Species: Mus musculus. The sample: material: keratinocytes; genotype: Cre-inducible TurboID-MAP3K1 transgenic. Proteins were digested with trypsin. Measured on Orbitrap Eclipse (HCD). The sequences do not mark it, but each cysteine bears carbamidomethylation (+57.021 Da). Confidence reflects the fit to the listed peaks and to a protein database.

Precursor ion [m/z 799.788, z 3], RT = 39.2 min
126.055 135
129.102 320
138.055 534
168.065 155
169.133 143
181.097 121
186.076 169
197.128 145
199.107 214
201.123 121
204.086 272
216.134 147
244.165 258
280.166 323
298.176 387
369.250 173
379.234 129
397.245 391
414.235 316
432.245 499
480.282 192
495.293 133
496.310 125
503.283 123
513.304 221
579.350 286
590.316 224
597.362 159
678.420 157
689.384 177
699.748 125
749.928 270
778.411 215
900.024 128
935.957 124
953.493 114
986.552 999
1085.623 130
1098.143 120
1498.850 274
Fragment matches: no ion series assigned
Likeliest peptide: not identified
Neutral mass: 2396.342 Da